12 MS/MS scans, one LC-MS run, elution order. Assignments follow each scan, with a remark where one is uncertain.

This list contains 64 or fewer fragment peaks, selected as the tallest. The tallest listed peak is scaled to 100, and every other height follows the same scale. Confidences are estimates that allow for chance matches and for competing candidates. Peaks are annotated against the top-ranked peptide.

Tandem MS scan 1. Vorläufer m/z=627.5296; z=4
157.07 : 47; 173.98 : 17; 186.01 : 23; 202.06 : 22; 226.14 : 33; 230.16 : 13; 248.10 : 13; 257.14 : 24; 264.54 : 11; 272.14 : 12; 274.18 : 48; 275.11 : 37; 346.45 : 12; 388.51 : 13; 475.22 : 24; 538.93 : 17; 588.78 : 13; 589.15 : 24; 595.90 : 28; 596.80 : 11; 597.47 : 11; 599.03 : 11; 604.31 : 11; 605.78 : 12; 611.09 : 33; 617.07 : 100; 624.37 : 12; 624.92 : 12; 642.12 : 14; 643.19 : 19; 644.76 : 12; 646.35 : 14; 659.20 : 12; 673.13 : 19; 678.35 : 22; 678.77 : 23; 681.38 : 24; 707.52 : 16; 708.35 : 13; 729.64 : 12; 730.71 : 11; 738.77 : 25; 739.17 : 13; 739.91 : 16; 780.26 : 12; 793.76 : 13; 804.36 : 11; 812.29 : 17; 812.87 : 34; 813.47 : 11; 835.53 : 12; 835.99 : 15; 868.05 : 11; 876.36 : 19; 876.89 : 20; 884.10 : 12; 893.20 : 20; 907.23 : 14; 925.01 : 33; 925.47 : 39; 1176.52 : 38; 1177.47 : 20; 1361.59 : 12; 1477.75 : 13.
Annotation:
mz,ion
230.16,y2-18
248.10,y2
274.18,b2
475.22,b4
588.78,y10^2
604.31,y5
617.07,y16^3
646.35,y17^3
659.20,b6
681.38,y12^2
707.52,y19^3
738.77,y13^2
812.29,y14^2
876.36,y15^2
925.01,y16^2
1176.52,y10
1177.47,y10 iso1
1361.59,y12
Best match: LC(cam)NSPSPQM(ox)N(deam)GKPC(cam)EGEARETK (almost certain, 98%)

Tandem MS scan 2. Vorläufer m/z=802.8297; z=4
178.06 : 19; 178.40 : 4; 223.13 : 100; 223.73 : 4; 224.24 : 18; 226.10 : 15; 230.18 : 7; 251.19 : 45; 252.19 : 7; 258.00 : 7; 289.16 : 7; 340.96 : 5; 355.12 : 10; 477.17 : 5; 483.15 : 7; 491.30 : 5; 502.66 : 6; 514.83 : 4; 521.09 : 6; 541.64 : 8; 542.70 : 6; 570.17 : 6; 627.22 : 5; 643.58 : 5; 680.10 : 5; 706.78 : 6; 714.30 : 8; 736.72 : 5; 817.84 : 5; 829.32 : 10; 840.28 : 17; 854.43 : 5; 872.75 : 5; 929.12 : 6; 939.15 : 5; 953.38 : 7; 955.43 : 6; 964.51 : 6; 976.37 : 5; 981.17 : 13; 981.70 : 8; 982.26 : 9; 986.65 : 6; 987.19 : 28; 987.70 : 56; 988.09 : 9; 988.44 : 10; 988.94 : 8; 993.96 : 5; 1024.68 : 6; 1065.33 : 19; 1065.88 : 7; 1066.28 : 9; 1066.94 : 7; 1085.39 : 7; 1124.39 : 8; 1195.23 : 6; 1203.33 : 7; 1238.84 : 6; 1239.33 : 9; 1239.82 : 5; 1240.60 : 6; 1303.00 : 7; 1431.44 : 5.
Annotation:
mz,ion
223.13,a2
251.19,b2
477.17,y7^2
706.78,y11^2
840.28,y6
872.75,y14^2
953.38,y7
964.51,b8
981.17,y25-18^3 or y25-17^3
987.70,y16^2
1065.33,y18^2 or y8-17
Best match: HIPQEKAC(cam)N(deam)GVNDC(cam)GDQSDELC(cam)C(cam)KGC(cam)R (more likely than not, 75%) or HIPQEKAC(cam)NGVN(deam)DC(cam)GDQSDELC(cam)C(cam)KGC(cam)R (less likely, 10%)
The doubt is over which residue is modified.

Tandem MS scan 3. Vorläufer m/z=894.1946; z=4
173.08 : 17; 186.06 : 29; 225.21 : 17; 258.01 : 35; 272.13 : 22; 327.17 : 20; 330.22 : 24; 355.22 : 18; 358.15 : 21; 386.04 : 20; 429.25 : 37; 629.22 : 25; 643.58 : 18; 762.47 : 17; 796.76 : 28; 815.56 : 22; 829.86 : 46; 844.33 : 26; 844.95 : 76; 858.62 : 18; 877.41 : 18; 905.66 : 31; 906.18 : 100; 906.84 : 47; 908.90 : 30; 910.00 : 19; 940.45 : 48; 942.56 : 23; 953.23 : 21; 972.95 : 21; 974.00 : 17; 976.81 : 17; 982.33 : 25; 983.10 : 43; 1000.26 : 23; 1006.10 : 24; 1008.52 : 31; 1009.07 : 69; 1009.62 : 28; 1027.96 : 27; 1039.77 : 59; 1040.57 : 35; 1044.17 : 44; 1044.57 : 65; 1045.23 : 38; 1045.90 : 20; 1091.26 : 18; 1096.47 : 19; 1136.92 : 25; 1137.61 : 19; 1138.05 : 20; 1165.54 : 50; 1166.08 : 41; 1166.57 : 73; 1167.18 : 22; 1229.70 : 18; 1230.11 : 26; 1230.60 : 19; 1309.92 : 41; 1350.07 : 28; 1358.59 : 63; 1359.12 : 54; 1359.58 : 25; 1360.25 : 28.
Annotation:
mz,ion
186.06,b2
272.13,y2
330.22,a4
358.15,b4
386.04,y3
629.22,b7
858.62,b10
906.18,y23^3
908.90,y15^2
942.56,y8-18
972.95,y16^2
982.33,y26^3
983.10,b20-18^2
1006.10,y27^3
1008.52,y17^2
1039.77,y28^3
1044.17,y18^2
1096.47,y30^3
1136.92,y19^2
1165.54,y20^2
1229.70,y21^2
1309.92,y22^2
1358.59,y23^2
Best match: GKTAVTAAGTPC(cam)QGWAAQEPHRHSIFTPQTNPR at M+1 (highly likely, 95%)

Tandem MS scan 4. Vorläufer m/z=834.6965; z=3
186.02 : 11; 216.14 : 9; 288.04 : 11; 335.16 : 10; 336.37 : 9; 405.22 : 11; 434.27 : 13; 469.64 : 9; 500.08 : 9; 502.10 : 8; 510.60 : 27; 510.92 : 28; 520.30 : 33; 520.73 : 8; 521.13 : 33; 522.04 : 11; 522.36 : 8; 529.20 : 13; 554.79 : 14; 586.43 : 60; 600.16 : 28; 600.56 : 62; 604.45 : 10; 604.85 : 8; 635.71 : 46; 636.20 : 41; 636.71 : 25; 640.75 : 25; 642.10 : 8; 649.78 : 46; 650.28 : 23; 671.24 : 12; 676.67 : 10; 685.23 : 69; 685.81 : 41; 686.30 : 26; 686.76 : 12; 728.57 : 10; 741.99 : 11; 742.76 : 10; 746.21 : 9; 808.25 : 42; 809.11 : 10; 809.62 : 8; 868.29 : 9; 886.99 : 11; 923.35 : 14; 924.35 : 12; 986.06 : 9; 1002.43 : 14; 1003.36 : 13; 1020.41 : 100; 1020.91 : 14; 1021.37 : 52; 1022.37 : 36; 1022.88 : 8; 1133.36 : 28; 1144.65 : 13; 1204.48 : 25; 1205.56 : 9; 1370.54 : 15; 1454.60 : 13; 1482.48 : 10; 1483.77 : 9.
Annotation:
mz,ion
335.16,y2
405.22,a3
434.27,b7^2
510.92,y9^2
520.30,b9^2
521.13,y4
522.04,y4 iso1
600.56,b10^2
636.20,y5
640.75,b11-18^2
649.78,b11^2
685.23,b12^2
741.99,b13^2
808.25,y7
809.11,y7 iso1
886.99,y16^2
923.35,y8
1002.43,y9-18
1020.41,y9
1133.36,y10
1204.48,y11
1205.56,y11 iso1
Best match: ERFPSLHGDC(cam)VALPN(deam)GDDGEC(cam)R (highly likely, 90%)

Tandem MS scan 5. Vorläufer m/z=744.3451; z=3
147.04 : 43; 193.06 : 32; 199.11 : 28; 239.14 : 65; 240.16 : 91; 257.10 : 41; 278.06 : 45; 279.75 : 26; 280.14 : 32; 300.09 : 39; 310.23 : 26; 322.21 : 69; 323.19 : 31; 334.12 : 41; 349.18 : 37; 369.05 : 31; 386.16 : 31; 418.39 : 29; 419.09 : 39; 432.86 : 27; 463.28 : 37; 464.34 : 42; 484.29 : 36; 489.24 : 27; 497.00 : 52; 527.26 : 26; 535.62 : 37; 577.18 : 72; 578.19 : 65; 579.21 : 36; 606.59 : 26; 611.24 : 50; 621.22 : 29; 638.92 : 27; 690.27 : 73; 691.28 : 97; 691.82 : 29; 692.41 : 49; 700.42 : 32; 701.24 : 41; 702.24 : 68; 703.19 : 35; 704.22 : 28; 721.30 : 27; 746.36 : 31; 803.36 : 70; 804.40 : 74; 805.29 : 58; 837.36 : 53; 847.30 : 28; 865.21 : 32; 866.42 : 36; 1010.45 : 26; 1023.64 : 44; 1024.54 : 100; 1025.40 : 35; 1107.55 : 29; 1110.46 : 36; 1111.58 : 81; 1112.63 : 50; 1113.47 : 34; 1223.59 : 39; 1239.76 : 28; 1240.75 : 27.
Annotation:
mz,ion
147.04,y1
257.10,b2
278.06,y2
279.75,b5^2
349.18,y3
386.16,b3
463.28,y4
577.18,y5
690.27,y6
803.36,y7
837.36,y14^2
847.30,b7-18
865.21,b7
1110.46,y10
Best match: QKEN(deam)GC(cam)FQQSGYLLNNAMK (more likely than not, 75%) or QKENGC(cam)FQQSGYLLN(deam)NAMK (less likely, 10%) or QKENGC(cam)FQQSGYLLNN(deam)AMK (less likely, 10%)
The doubt is over which residue is modified.

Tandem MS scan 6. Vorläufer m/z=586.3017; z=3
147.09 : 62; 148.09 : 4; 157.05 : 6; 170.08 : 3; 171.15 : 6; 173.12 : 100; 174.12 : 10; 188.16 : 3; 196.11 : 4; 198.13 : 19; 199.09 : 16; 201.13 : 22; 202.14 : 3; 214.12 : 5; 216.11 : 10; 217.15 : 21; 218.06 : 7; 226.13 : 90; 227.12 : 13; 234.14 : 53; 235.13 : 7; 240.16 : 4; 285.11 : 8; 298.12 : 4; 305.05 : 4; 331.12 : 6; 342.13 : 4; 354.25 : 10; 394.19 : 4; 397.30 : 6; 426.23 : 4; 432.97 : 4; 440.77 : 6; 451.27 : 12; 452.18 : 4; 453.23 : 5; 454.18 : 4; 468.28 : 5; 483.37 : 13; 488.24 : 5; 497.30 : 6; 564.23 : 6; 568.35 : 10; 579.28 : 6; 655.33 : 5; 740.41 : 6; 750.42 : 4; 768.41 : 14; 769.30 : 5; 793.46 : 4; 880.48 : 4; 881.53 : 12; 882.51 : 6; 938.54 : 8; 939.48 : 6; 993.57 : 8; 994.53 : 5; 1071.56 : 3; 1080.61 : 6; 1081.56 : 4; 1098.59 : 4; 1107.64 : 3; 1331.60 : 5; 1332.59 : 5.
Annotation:
mz,ion
147.09,y1
173.12,a2
201.13,b2
216.11,y2-18
217.15,y2-17
234.14,y2
298.12,b3
394.19,y3
426.23,b4
451.27,y4
452.18,y4 iso1
497.30,b9^2
564.23,y5
993.57,b9
994.53,b9 iso1
1080.61,b10
1081.56,b10 iso1
1331.60,y12
1332.59,y12 iso1
Best match: SLPQPQKVN(deam)SILGC(cam)SQ (more likely than not, 75%) or SLPQPQ(deam)KVNSILGC(cam)SQ (less likely, 15%)
The doubt is over which residue is modified.

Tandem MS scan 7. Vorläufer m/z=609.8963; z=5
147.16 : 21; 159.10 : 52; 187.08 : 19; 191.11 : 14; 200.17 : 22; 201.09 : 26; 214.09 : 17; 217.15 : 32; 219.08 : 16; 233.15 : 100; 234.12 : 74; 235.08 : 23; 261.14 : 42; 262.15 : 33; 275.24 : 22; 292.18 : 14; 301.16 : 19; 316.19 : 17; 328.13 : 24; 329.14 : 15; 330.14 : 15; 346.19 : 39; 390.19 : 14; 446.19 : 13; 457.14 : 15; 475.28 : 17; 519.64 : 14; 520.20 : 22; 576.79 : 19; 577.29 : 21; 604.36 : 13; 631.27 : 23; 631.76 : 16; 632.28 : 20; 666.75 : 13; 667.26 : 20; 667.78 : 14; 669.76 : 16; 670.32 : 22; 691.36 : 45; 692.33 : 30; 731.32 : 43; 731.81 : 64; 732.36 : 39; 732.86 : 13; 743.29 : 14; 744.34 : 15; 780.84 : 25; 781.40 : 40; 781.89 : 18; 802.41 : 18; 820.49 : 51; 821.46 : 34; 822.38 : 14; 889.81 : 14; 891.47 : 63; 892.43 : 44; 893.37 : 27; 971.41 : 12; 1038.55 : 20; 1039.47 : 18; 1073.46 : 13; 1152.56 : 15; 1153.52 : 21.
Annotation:
mz,ion
147.16,y1
233.15,a2
261.14,b2
275.24,y2
346.19,y3
390.19,b3
446.19,y8^2
475.28,y4
576.79,y10^2
604.36,y5
631.27,b10^2
666.75,b11^2
670.32,b17^3 or y12^2
691.36,y6
731.81,b12^2
743.29,y13^2
780.84,b13^2
802.41,y7-18
820.49,y7
821.46,y7 iso1
891.47,y8
892.43,y8 iso1
1038.55,y9
1152.56,y10
Best match: FLEEAKN(deam)HYQAEVFSVNFAESEEAKK (more likely than not, 70%) or FLEEAKNHYQ(deam)AEVFSVNFAESEEAKK (less likely, 15%)
The doubt is over which residue is modified.

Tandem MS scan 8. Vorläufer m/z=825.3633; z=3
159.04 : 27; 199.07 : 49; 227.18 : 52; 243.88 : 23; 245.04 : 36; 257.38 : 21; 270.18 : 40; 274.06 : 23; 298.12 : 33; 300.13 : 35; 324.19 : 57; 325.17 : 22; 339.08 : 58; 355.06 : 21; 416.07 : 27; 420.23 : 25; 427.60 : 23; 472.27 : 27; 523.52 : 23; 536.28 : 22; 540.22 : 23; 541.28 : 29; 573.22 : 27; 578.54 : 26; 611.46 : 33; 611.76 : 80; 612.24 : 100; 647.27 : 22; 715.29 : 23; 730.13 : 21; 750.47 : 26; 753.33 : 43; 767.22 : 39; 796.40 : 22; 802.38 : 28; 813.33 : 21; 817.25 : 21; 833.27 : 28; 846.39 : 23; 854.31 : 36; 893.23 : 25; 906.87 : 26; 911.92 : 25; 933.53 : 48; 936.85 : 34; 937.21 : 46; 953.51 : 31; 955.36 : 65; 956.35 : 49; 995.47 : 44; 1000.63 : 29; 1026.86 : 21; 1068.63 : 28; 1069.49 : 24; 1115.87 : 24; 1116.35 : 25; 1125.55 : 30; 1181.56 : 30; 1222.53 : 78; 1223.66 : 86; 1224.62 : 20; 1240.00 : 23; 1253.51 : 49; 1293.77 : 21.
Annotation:
mz,ion
159.04,Imm-W
227.18,b3^2
324.19,b2
420.23,y3
427.60,b7^2
540.22,b4
612.24,y11^2
647.27,y12^2
753.33,y6
854.31,b7
953.51,y8
955.36,b8
956.35,b8 iso1
1068.63,y9
1125.55,y10
1181.56,b10
1222.53,y11
Best match: WHESPC(cam)GTPEAPGN(deam)SIEGFLC(cam)K (almost certain, 98%)

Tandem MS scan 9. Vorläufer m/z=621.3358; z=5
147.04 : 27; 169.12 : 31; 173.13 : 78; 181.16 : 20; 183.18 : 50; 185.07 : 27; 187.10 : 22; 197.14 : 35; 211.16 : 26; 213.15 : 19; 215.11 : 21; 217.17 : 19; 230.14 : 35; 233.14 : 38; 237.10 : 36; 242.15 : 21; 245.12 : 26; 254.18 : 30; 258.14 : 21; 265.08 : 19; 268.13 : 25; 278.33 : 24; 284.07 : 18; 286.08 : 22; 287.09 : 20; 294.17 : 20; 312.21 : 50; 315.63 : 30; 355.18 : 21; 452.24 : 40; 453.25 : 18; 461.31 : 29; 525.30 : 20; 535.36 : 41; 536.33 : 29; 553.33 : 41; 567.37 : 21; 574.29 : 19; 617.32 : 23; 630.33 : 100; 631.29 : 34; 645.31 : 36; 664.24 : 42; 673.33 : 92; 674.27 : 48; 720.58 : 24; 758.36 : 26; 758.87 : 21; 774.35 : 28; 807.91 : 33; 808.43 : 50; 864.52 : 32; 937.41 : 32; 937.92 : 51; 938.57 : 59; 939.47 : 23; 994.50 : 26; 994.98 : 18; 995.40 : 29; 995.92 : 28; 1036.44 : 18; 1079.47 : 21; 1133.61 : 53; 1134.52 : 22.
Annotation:
mz,ion
147.04,y1
242.15,b2
452.24,b4
461.31,y4
525.30,a5
535.36,b5-18
553.33,b5
567.37,y10^2
673.33,y6
674.27,y6 iso1
774.35,y7
807.91,y14^2
937.41,y8
937.92,y16^2
994.50,y17^2
1036.44,y9
1079.47,y19^2
1133.61,y10
1134.52,y10 iso1
Best match: KIPITYNN(deam)GILFIHTDKPVYTPDQSVK (highly likely, 85%) or KIPITYN(deam)NGILFIHTDKPVYTPDQSVK (less likely, 10%)
The doubt is over which residue is modified.

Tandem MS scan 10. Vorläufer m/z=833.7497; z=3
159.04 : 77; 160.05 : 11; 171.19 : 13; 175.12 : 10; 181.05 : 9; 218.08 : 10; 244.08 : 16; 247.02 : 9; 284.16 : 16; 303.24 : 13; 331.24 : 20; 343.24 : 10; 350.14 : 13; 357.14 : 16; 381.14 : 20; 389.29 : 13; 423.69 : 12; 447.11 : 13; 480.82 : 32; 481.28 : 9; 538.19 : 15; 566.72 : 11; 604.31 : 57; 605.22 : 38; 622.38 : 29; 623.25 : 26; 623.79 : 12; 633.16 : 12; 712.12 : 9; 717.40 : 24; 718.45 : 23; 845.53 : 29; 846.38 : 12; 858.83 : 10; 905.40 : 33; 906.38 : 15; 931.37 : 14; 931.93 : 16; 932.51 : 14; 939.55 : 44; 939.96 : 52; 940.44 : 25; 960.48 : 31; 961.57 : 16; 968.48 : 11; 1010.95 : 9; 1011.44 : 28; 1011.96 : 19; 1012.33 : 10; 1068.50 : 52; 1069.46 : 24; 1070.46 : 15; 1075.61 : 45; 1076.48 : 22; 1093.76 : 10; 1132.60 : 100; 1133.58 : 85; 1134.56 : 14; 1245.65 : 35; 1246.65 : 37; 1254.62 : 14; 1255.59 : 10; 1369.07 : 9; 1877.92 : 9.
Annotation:
mz,ion
159.04,Imm-W
175.12,y1
389.29,y3
480.82,y8^2
538.19,y9^2
566.72,y10^2
604.31,y5
622.38,b5
623.79,y11^2
717.40,y6
845.53,y7
846.38,y7 iso1
905.40,b8
906.38,b8 iso1
939.96,y16^2
960.48,y8
961.57,y8 iso1
1068.50,b9
1069.46,b9 iso1
1075.61,y9
1076.48,y9 iso1
1132.60,y10
1133.58,y10 iso1
1245.65,y11
1254.62,b10
1255.59,b10 iso1
1877.92,y16
Best match: KYC(cam)GLPGEYWLGN(deam)DKISQLTR (highly likely, 85%) or KYC(cam)GLPGEYWLGNDKISQ(deam)LTR (less likely, 10%)
The doubt is over which residue is modified.

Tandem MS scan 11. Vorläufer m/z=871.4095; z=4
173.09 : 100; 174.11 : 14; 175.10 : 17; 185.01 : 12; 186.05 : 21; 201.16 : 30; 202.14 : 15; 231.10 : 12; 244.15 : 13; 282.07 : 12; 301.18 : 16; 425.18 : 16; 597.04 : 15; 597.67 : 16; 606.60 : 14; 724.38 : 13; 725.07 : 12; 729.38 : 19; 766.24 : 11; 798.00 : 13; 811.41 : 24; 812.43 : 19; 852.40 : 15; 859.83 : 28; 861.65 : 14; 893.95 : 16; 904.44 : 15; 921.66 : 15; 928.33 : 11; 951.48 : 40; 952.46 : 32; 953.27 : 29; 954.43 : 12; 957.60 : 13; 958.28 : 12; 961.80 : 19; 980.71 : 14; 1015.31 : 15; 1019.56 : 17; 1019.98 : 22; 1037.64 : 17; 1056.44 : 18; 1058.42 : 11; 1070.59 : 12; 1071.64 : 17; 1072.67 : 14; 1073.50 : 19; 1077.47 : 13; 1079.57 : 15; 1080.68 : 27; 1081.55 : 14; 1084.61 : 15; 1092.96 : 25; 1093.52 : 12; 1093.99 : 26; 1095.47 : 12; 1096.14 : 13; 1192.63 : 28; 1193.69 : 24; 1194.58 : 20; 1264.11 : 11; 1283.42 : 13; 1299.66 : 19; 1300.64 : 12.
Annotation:
mz,ion
173.09,a2
175.10,y1
201.16,b2
425.18,y3
597.04,y11^2
904.44,y17^2
951.48,y9
1019.56,y19^2
1070.59,b10
1079.57,y10
1092.96,y20^2
1192.63,y11
1193.69,y11 iso1
1264.11,y23^2
Best match: SIVNNGHSFNVEFDDSQDN(deam)AVLKGGPLSDSYR (less likely, 30%) or SIVNNGHSFNVEFDDSQ(deam)DNAVLKGGPLSDSYR (less likely, 10%)
The doubt is over which residue is modified.

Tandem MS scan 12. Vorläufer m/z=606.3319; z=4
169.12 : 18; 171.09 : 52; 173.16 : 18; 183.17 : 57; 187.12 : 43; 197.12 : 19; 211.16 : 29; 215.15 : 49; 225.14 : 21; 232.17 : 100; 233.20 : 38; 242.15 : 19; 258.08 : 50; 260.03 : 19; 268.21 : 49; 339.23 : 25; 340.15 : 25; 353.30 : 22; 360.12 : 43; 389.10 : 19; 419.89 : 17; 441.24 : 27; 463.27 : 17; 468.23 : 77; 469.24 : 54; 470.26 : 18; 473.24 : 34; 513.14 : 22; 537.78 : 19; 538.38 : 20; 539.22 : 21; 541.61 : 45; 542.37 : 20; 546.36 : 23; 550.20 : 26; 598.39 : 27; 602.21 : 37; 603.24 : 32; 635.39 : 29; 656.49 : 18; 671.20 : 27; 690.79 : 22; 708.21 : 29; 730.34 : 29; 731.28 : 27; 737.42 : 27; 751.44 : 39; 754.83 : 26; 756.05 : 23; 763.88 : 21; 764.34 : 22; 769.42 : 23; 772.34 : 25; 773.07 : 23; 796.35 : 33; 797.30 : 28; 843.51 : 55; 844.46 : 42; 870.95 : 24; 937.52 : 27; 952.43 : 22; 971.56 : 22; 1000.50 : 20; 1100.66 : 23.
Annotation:
mz,ion
171.09,b2
232.17,y2
268.21,b3
360.12,y3
473.24,y4
539.22,b11-18^2
602.21,y5
708.21,y12^2
730.34,y6
751.44,b8
772.34,y13^2
843.51,y7
971.56,y8
Best match: VAPLGAELQESAR(cit)QKLQELQGR (highly likely, 90%) or VAPLGAELQESARQ(deam)KLQELQGR (less likely, 5%)
The doubt is over which residue is modified.

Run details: Species: Mus musculus. The enzyme used for digestion was trypsin. Fragment m/z values are accurate only to about 0.5.